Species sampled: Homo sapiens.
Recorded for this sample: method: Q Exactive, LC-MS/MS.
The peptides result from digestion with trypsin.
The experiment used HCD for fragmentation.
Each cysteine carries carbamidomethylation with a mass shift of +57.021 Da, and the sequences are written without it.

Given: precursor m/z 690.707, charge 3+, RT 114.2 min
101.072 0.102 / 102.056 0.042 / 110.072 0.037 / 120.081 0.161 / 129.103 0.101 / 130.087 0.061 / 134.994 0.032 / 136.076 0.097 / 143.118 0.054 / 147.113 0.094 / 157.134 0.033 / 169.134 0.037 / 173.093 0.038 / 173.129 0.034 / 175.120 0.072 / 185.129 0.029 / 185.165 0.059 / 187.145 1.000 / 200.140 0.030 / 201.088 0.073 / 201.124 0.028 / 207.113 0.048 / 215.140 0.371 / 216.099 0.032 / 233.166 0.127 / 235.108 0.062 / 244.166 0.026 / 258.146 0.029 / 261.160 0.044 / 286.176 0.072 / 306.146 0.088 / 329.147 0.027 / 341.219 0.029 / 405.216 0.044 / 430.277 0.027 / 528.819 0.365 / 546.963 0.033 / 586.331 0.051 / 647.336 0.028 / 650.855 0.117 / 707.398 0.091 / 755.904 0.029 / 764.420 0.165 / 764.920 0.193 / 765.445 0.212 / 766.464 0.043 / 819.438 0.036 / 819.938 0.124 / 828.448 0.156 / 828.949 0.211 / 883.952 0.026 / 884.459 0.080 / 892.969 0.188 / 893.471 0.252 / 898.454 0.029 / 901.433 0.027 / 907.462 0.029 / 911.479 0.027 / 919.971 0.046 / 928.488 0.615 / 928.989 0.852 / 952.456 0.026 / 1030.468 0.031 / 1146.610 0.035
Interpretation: TLAEQNLEDTRQQLLAAR
Certainty: 0.99
Molecular formula: C86H148N28O31; Calculated mass: 2069.0865 Da; Matched intensity: 74%; Cleavages seen: 10 of 17; Organism: Homo sapiens; Order taken from the database: T1-L2, T10-L14, L15-A17
Fragment ions:
175.120	y1 +R
430.277	y4 +LAA
528.819	y9^2
586.331	y10^2 +D
650.855	y11^2 +E
707.398	y12^2 +L
764.420	y13^2 +N
828.448	y14^2 +Q
892.969	y15^2 +E
928.488	y16^2 +A
215.140	b2 +TL
286.176	b3 +A
755.904	y13-NH3^2
819.438	y14-H2O^2
819.938	y14-NH3^2
884.459	y15-NH3^2
919.971	y16-NH3^2
187.145	a2
157.134	LA-CO internal
173.093	AE-CO internal
185.129	LA internal
201.088	AE internal
329.147	AEQ internal
101.072	Q immonium
102.056	E immonium
764.920	y13^2 13C
828.949	y14^2 13C
893.471	y15^2 13C
928.989	y16^2 13C